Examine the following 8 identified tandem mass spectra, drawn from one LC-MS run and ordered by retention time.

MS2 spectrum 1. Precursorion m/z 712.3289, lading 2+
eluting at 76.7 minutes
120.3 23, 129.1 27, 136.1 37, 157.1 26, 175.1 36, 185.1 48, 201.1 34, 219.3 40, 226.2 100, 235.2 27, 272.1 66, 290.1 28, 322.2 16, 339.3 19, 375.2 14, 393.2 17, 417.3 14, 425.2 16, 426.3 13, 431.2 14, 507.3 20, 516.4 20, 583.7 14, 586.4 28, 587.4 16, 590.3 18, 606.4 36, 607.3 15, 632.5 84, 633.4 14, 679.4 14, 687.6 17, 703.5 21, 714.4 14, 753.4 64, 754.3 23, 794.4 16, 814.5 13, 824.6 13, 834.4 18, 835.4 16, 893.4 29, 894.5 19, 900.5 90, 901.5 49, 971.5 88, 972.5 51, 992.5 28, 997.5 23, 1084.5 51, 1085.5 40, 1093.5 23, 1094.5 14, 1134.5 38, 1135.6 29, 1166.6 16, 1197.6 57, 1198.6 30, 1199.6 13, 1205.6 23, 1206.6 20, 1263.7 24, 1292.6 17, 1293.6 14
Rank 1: MSAYAFFVQTCR
Assignment confidence: very likely
Alternatives: none found
Protein: High mobility group protein B3 (HMGB3, O15347)
Matched peaks:
120.3 23 immonium F, 129.1 27 unassigned, 136.1 37 immonium Y, 157.1 26 y1-H2O, 175.1 36 y1, 185.1 48 unassigned, 201.1 34 b2-H2O, 219.3 40 b2, 226.2 100 unassigned, 235.2 27 unassigned, 272.1 66 b3-H2O, 290.1 28 b3, 322.2 16 unassigned, 339.3 19 unassigned, 375.2 14 unassigned, 393.2 17 unassigned, 417.3 14 unassigned, 425.2 16 a4, 426.3 13 unassigned, 431.2 14 unassigned, 507.3 20 y4, 516.4 20 unassigned, 583.7 14 unassigned, 586.4 28 unassigned, 587.4 16 unassigned, 590.3 18 unassigned, 606.4 36 y5, 607.3 15 y5 M+1, 632.5 84 unassigned, 633.4 14 unassigned, 679.4 14 unassigned, 687.6 17 unassigned, 703.5 21 p-H2O(2+), 714.4 14 unassigned, 753.4 64 y6, 754.3 23 y6 M+1, 794.4 16 unassigned, 814.5 13 unassigned, 824.6 13 unassigned, 834.4 18 unassigned, 835.4 16 unassigned, 893.4 29 unassigned, 894.5 19 unassigned, 900.5 90 y7, 901.5 49 y7 M+1, 971.5 88 y8, 972.5 51 y8 M+1, 992.5 28 unassigned, 997.5 23 unassigned, 1084.5 51 unassigned, 1085.5 40 unassigned, 1093.5 23 unassigned, 1094.5 14 unassigned, 1134.5 38 y9, 1135.6 29 y9 M+1, 1166.6 16 unassigned, 1197.6 57 unassigned, 1198.6 30 unassigned, 1199.6 13 unassigned, 1205.6 23 y10, 1206.6 20 y10 M+1, 1263.7 24 unassigned, 1292.6 17 y11, 1293.6 14 y11 M+1

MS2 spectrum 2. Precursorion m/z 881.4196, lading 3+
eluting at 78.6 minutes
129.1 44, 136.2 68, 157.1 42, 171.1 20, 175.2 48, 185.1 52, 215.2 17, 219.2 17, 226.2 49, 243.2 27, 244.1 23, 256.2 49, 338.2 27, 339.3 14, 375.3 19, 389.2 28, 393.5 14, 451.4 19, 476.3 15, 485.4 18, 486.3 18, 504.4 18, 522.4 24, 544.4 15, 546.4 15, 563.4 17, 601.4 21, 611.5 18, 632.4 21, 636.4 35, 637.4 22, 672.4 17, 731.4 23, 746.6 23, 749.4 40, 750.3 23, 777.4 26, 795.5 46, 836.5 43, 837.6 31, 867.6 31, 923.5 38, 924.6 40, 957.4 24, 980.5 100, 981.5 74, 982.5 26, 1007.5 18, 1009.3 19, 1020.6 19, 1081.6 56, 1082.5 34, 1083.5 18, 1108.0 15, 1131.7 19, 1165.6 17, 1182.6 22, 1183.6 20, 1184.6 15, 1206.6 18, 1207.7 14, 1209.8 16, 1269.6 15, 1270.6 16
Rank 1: AIAFTQYPQYSCSTTGSSLNAIYR
Assignment confidence: very likely
Alternatives: none found
Protein: Ferrochelatase, mitochondrial (FECH, P22830)
Matched peaks:
129.1 44 unassigned, 136.2 68 immonium Y, 157.1 42 y1-H2O or a2, 171.1 20 unassigned, 175.2 48 y1, 185.1 52 b2, 215.2 17 unassigned, 219.2 17 unassigned, 226.2 49 y3(2+), 243.2 27 unassigned, 244.1 23 unassigned, 256.2 49 b3, 338.2 27 y2, 339.3 14 unassigned, 375.3 19 a4 or y6(2+), 389.2 28 unassigned, 393.5 14 unassigned, 451.4 19 y3, 476.3 15 a5, 485.4 18 unassigned, 486.3 18 unassigned, 504.4 18 b5 or y4-H2O, 522.4 24 y4, 544.4 15 unassigned, 546.4 15 unassigned, 563.4 17 unassigned, 601.4 21 unassigned, 611.5 18 unassigned, 632.4 21 b6, 636.4 35 y5, 637.4 22 unassigned, 672.4 17 unassigned, 731.4 23 unassigned, 746.6 23 unassigned, 749.4 40 y6, 750.3 23 y6 M+1, 777.4 26 b7-H2O, 795.5 46 b7, 836.5 43 y7, 837.6 31 unassigned, 867.6 31 unassigned, 923.5 38 y8, 924.6 40 y17(2+), 957.4 24 unassigned, 980.5 100 y9, 981.5 74 y9 M+1, 982.5 26 unassigned, 1007.5 18 unassigned, 1009.3 19 unassigned, 1020.6 19 b9, 1081.6 56 y10, 1082.5 34 y10 M+1, 1083.5 18 unassigned, 1108.0 15 unassigned, 1131.7 19 unassigned, 1165.6 17 b10-H2O or y11-NH3, 1182.6 22 y11, 1183.6 20 unassigned, 1184.6 15 unassigned, 1206.6 18 unassigned, 1207.7 14 unassigned, 1209.8 16 unassigned, 1269.6 15 y12, 1270.6 16 b11

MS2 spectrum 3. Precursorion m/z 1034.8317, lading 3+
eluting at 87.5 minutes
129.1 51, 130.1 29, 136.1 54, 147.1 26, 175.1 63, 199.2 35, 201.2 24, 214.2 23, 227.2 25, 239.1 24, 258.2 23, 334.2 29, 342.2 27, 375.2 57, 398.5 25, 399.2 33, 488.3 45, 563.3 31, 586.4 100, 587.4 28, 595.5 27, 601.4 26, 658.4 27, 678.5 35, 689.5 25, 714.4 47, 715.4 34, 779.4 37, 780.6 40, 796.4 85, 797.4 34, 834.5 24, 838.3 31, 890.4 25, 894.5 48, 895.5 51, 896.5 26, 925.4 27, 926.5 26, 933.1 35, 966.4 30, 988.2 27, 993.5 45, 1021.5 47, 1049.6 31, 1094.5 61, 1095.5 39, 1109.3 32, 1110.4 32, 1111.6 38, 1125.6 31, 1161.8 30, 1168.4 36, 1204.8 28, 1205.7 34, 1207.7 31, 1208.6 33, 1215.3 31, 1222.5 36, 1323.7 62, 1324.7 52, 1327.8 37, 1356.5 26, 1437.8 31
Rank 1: GQFHEYQESTIGAAFLTQTVCLDDTTVK
Assignment confidence: very likely
Alternatives: none found
Protein: Ras-related protein Rab-5C (RAB5C, P51148)
Matched peaks:
129.1 51 y1-H2O, 130.1 29 unassigned, 136.1 54 immonium Y, 147.1 26 y1, 175.1 63 unassigned, 199.2 35 unassigned, 201.2 24 unassigned, 214.2 23 unassigned, 227.2 25 unassigned, 239.1 24 unassigned, 258.2 23 unassigned, 334.2 29 unassigned, 342.2 27 unassigned, 375.2 57 unassigned, 398.5 25 unassigned, 399.2 33 unassigned, 488.3 45 unassigned, 563.3 31 y5, 586.4 100 unassigned, 587.4 28 unassigned, 595.5 27 b10-H2O(2+), 601.4 26 unassigned, 658.4 27 unassigned, 678.5 35 y6, 689.5 25 b12(2+), 714.4 47 unassigned, 715.4 34 unassigned, 779.4 37 unassigned, 780.6 40 unassigned, 796.4 85 unassigned, 797.4 34 unassigned, 834.5 24 unassigned, 838.3 31 unassigned, 890.4 25 b7, 894.5 48 y8, 895.5 51 unassigned, 896.5 26 unassigned, 925.4 27 unassigned, 926.5 26 unassigned, 933.1 35 unassigned, 966.4 30 unassigned, 988.2 27 unassigned, 993.5 45 y9, 1021.5 47 unassigned, 1049.6 31 unassigned, 1094.5 61 y10, 1095.5 39 y10 M+1, 1109.3 32 unassigned, 1110.4 32 unassigned, 1111.6 38 unassigned, 1125.6 31 unassigned, 1161.8 30 unassigned, 1168.4 36 unassigned, 1204.8 28 unassigned, 1205.7 34 unassigned, 1207.7 31 b10, 1208.6 33 unassigned, 1215.3 31 unassigned, 1222.5 36 y11, 1323.7 62 y12, 1324.7 52 y12 M+1, 1327.8 37 unassigned, 1356.5 26 unassigned, 1437.8 31 unassigned

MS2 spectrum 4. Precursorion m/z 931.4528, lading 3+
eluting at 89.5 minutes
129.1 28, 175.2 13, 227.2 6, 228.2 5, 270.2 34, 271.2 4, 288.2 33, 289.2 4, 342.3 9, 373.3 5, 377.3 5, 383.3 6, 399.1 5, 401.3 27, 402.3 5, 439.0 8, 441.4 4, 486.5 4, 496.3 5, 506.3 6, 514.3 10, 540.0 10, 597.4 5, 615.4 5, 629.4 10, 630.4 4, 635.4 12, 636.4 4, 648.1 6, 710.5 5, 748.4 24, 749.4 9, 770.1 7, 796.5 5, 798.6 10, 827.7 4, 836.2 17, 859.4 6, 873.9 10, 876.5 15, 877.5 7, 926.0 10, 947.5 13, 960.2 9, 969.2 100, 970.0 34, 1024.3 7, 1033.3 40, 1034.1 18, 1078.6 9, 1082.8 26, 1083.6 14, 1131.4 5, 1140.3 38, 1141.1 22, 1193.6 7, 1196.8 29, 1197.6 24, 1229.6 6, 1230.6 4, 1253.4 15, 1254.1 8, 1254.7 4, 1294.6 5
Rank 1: SSILLDVKPWDDETDMAKLEECVR
Assignment confidence: very likely
Alternatives: none found
Protein: Elongation factor 1-beta (EEF1B2, P24534)
Matched peaks:
129.1 28 unassigned, 175.2 13 y1, 227.2 6 unassigned, 228.2 5 unassigned, 270.2 34 b3-H2O, 271.2 4 unassigned, 288.2 33 b3, 289.2 4 unassigned, 342.3 9 unassigned, 373.3 5 a4, 377.3 5 y3, 383.3 6 b4-H2O, 399.1 5 unassigned, 401.3 27 b4, 402.3 5 b4 M+1, 439.0 8 y7(2+), 441.4 4 unassigned, 486.5 4 a5, 496.3 5 b5-H2O, 506.3 6 y4, 514.3 10 b5, 540.0 10 y9(2+), 597.4 5 y10(2+), 615.4 5 unassigned, 629.4 10 b6, 630.4 4 b6 M+1, 635.4 12 y5, 636.4 4 y5 M+1, 648.1 6 y11(2+), 710.5 5 b7-H2O, 748.4 24 y6, 749.4 9 y6 M+1, 770.1 7 y13(2+), 796.5 5 unassigned, 798.6 10 unassigned, 827.7 4 y14(2+), 836.2 17 unassigned, 859.4 6 unassigned, 873.9 10 unassigned, 876.5 15 y7, 877.5 7 y7 M+1, 926.0 10 unassigned, 947.5 13 y8, 960.2 9 y16-H2O(2+), 969.2 100 y16(2+), 970.0 34 unassigned, 1024.3 7 unassigned, 1033.3 40 y17(2+), 1034.1 18 unassigned, 1078.6 9 y9, 1082.8 26 y18(2+), 1083.6 14 unassigned, 1131.4 5 unassigned, 1140.3 38 y19(2+), 1141.1 22 unassigned, 1193.6 7 y10, 1196.8 29 y20(2+), 1197.6 24 unassigned, 1229.6 6 unassigned, 1230.6 4 unassigned, 1253.4 15 y21(2+), 1254.1 8 unassigned, 1254.7 4 b11, 1294.6 5 y11

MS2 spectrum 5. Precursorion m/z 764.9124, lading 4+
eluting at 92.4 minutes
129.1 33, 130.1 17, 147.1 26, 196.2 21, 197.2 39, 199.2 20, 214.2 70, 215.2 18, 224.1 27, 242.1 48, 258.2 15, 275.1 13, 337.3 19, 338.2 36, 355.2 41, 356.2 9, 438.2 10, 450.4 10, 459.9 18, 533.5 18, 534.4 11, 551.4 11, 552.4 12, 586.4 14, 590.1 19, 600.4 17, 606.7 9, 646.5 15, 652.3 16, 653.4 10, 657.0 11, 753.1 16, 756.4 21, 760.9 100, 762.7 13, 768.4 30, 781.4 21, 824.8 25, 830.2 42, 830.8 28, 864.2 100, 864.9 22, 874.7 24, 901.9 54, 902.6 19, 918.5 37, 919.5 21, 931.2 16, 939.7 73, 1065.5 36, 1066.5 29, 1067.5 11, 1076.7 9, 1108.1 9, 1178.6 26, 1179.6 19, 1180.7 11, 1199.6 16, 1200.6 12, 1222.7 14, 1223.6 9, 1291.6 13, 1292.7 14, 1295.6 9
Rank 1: QLLLTADDRVNPCIGGVILFHETLYQK
Assignment confidence: very likely
Alternatives: none found
Protein: Fructose-bisphosphate aldolase A (ALDOA, P04075)
Matched peaks:
129.1 33 y1-H2O, 130.1 17 unassigned, 147.1 26 y1, 196.2 21 unassigned, 197.2 39 unassigned, 199.2 20 unassigned, 214.2 70 a2, 215.2 18 unassigned, 224.1 27 b2-H2O, 242.1 48 b2, 258.2 15 y2-NH3, 275.1 13 y2, 337.3 19 b3-H2O, 338.2 36 unassigned, 355.2 41 b3, 356.2 9 b3 M+1, 438.2 10 y3, 450.4 10 b4-H2O, 459.9 18 y7(2+), 533.5 18 unassigned, 534.4 11 unassigned, 551.4 11 y4, 552.4 12 b5-NH3, 586.4 14 unassigned, 590.1 19 unassigned, 600.4 17 unassigned, 606.7 9 y16(3+), 646.5 15 y10(2+), 652.3 16 y5, 653.4 10 unassigned, 657.0 11 unassigned, 753.1 16 y13(2+), 756.4 21 unassigned, 760.9 100 unassigned, 762.7 13 unassigned, 768.4 30 unassigned, 781.4 21 y6, 824.8 25 unassigned, 830.2 42 y22(3+), 830.8 28 unassigned, 864.2 100 y23(3+), 864.9 22 unassigned, 874.7 24 b17-H2O(2+), 901.9 54 y24(3+), 902.6 19 unassigned, 918.5 37 y7, 919.5 21 y7 M+1, 931.2 16 b18-H2O(2+), 939.7 73 unassigned, 1065.5 36 y8, 1066.5 29 y8 M+1, 1067.5 11 unassigned, 1076.7 9 unassigned, 1108.1 9 unassigned, 1178.6 26 y9, 1179.6 19 y9 M+1, 1180.7 11 unassigned, 1199.6 16 unassigned, 1200.6 12 unassigned, 1222.7 14 b11-NH3, 1223.6 9 b11-NH3 M+1, 1291.6 13 y10, 1292.7 14 y10 M+1, 1295.6 9 y23(2+)

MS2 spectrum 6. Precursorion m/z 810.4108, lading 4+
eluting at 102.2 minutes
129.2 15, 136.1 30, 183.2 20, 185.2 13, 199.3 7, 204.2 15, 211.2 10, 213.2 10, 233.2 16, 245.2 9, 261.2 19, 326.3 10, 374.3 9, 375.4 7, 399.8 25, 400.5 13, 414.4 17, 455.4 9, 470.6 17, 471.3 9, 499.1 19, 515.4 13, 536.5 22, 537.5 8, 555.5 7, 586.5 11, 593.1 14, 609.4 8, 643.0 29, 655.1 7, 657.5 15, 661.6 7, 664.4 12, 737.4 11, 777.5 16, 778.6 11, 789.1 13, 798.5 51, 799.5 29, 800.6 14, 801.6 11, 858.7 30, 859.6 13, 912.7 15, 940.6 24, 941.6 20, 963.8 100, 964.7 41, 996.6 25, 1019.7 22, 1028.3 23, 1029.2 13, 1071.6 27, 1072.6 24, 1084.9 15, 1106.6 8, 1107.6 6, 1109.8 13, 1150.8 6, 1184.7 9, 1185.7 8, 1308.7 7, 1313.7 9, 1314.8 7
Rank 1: KHGLEVIYMIEPIDEYCVQQLKEFEGK
Assignment confidence: very likely
Alternatives: none found
Protein: Heat shock protein HSP 90-alpha (HSP90AA1, P07900)
Matched peaks:
129.2 15 y1-H2O, 136.1 30 immonium Y, 183.2 20 unassigned, 185.2 13 unassigned, 199.3 7 unassigned, 204.2 15 y2, 211.2 10 unassigned, 213.2 10 unassigned, 233.2 16 unassigned, 245.2 9 unassigned, 261.2 19 unassigned, 326.3 10 unassigned, 374.3 9 unassigned, 375.4 7 unassigned, 399.8 25 unassigned, 400.5 13 unassigned, 414.4 17 unassigned, 455.4 9 unassigned, 470.6 17 unassigned, 471.3 9 unassigned, 499.1 19 unassigned, 515.4 13 unassigned, 536.5 22 b9(2+), 537.5 8 unassigned, 555.5 7 unassigned, 586.5 11 unassigned, 593.1 14 b10(2+), 609.4 8 y5, 643.0 29 y16(3+), 655.1 7 y11(2+), 657.5 15 b11(2+), 661.6 7 unassigned, 664.4 12 b6, 737.4 11 y6, 777.5 16 b7, 778.6 11 unassigned, 789.1 13 unassigned, 798.5 51 unassigned, 799.5 29 unassigned, 800.6 14 unassigned, 801.6 11 unassigned, 858.7 30 y14(2+), 859.6 13 unassigned, 912.7 15 unassigned, 940.6 24 b8, 941.6 20 unassigned, 963.8 100 y16(2+), 964.7 41 unassigned, 996.6 25 unassigned, 1019.7 22 unassigned, 1028.3 23 y17(2+), 1029.2 13 unassigned, 1071.6 27 b9, 1072.6 24 unassigned, 1084.9 15 y18(2+), 1106.6 8 y9, 1107.6 6 y9 M+1, 1109.8 13 unassigned, 1150.8 6 unassigned, 1184.7 9 b10, 1185.7 8 b10 M+1, 1308.7 7 y11, 1313.7 9 b11, 1314.8 7 b11 M+1

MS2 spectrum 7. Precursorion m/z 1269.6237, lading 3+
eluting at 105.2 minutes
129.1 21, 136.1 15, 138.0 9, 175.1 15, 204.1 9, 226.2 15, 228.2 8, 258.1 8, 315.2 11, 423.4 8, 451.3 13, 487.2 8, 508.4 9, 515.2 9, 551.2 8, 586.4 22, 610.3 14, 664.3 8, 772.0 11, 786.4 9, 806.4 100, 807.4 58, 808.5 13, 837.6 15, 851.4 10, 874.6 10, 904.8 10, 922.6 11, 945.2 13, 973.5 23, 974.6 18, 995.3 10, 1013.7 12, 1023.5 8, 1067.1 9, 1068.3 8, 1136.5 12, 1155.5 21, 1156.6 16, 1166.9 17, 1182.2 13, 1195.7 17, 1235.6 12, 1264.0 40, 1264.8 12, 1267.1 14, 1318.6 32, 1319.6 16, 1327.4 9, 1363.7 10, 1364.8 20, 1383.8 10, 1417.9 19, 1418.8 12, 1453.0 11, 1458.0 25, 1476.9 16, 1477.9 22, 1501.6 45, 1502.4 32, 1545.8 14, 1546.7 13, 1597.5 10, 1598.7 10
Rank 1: RFFPYYVYNIIGGLDEEGKGAVYSFDPVGSYQR
Assignment confidence: near certain
Alternatives: none found
Molecular formula: C179H252N42O51; Precursor mass error: +2.0 ppm; Bond coverage: 14 of 32; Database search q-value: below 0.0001; Protein: Proteasome subunit beta type-1 (PSMB1, P20618)
Matched peaks:
129.1 21 a1, 136.1 15 immonium Y, 138.0 9 unassigned, 175.1 15 y1, 204.1 9 unassigned, 226.2 15 b3(2+), 228.2 8 unassigned, 258.1 8 unassigned, 315.2 11 unassigned, 423.4 8 a3, 451.3 13 b3, 487.2 8 b7(2+), 508.4 9 unassigned, 515.2 9 unassigned, 551.2 8 unassigned, 586.4 22 unassigned, 610.3 14 y5, 664.3 8 unassigned, 772.0 11 unassigned, 786.4 9 unassigned, 806.4 100 y7, 807.4 58 y7 M+1, 808.5 13 unassigned, 837.6 15 y15(2+), 851.4 10 unassigned, 874.6 10 unassigned, 904.8 10 unassigned, 922.6 11 unassigned, 945.2 13 unassigned, 973.5 23 b7, 974.6 18 unassigned, 995.3 10 y18(2+), 1013.7 12 unassigned, 1023.5 8 unassigned, 1067.1 9 unassigned, 1068.3 8 unassigned, 1136.5 12 b8, 1155.5 21 y10, 1156.6 16 y10 M+1, 1166.9 17 unassigned, 1182.2 13 unassigned, 1195.7 17 b21(2+), 1235.6 12 unassigned, 1264.0 40 p-H2O(3+), 1264.8 12 unassigned, 1267.1 14 unassigned, 1318.6 32 y11, 1319.6 16 y11 M+1, 1327.4 9 unassigned, 1363.7 10 b10, 1364.8 20 unassigned, 1383.8 10 unassigned, 1417.9 19 y26(2+), 1418.8 12 unassigned, 1453.0 11 unassigned, 1458.0 25 unassigned, 1476.9 16 b11, 1477.9 22 unassigned, 1501.6 45 b26(2+), 1502.4 32 unassigned, 1545.8 14 y14, 1546.7 13 y14 M+1, 1597.5 10 unassigned, 1598.7 10 unassigned

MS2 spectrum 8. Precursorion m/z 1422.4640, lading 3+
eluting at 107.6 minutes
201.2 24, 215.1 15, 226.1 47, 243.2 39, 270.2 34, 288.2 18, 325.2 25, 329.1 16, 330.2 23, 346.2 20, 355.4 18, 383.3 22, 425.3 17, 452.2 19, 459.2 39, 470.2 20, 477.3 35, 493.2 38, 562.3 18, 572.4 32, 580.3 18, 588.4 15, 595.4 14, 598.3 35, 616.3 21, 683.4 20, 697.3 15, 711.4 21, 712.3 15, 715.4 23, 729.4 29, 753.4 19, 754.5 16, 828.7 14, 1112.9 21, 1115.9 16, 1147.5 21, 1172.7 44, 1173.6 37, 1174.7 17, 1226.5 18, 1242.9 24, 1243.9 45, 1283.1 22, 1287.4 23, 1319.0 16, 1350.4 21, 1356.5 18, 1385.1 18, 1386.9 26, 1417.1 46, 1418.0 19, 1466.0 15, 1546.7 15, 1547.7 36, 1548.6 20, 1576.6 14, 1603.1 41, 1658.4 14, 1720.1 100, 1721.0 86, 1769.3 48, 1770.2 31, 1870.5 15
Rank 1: ISSIQSIVPALEIANAHRKPLVIIAEDVDGEALSTLVLNR
Assignment confidence: very likely
Alternatives: none found
Molecular formula: C189H322N52O59; Precursor mass error: -2.2 ppm; Bond coverage: 9 of 39; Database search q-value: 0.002; Protein: 60 kDa heat shock protein, mitochondrial (HSPD1, P10809)
Matched peaks:
201.2 24 b2, 215.1 15 unassigned, 226.1 47 unassigned, 243.2 39 unassigned, 270.2 34 b3-H2O, 288.2 18 b3, 325.2 25 unassigned, 329.1 16 unassigned, 330.2 23 unassigned, 346.2 20 unassigned, 355.4 18 unassigned, 383.3 22 b4-H2O, 425.3 17 unassigned, 452.2 19 unassigned, 459.2 39 unassigned, 470.2 20 unassigned, 477.3 35 unassigned, 493.2 38 unassigned, 562.3 18 unassigned, 572.4 32 unassigned, 580.3 18 unassigned, 588.4 15 a6, 595.4 14 unassigned, 598.3 35 b6-H2O, 616.3 21 b6, 683.4 20 unassigned, 697.3 15 y6-H2O, 711.4 21 b7-H2O, 712.3 15 unassigned, 715.4 23 y6, 729.4 29 b7, 753.4 19 unassigned, 754.5 16 unassigned, 828.7 14 unassigned, 1112.9 21 unassigned, 1115.9 16 unassigned, 1147.5 21 unassigned, 1172.7 44 y11, 1173.6 37 y11 M+1, 1174.7 17 unassigned, 1226.5 18 b23(2+), 1242.9 24 unassigned, 1243.9 45 unassigned, 1283.1 22 unassigned, 1287.4 23 unassigned, 1319.0 16 unassigned, 1350.4 21 unassigned, 1356.5 18 unassigned, 1385.1 18 y39(3+), 1386.9 26 y13, 1417.1 46 unassigned, 1418.0 19 unassigned, 1466.0 15 unassigned, 1546.7 15 unassigned, 1547.7 36 b29(2+), 1548.6 20 unassigned, 1576.6 14 unassigned, 1603.1 41 unassigned, 1658.4 14 unassigned, 1720.1 100 unassigned, 1721.0 86 unassigned, 1769.3 48 y33(2+), 1770.2 31 unassigned, 1870.5 15 unassigned

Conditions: Sample: Homo sapiens. The study asks whether the two splice isoforms of CDC42, the ubiquitous (CDC42u) and the brain isoform (CDC42b), bind different partners. GFP-tagged constitutively active forms of each isoform, and a GFP-only control, were expressed in HEK cells and pulled down with GFP-Trap beads. Co-precipitated proteins were identified by LC-MS/MS with 4 replicates per condition. GFP-Trap pull-down from transfected HEK cell lysates, on-bead trypsin/LysC digestion, C18 StageTip desalting; nanoLC C18 50 cm, 100 min gradient, Orbitrap Fusion with HCD and ion-trap MS/MS; Sequest HT/Proteome Discoverer search results (.msf). The sample: strain: HEK; material: cell lysate; extract: GFP-Trap immunoprecipitation, on-bead trypsin/LysC digest; time: 2 days after transfection. Protease: trypsin. Setup: Orbitrap Fusion, HCD. The fragment scans are low resolution (about ±0.5 m/z).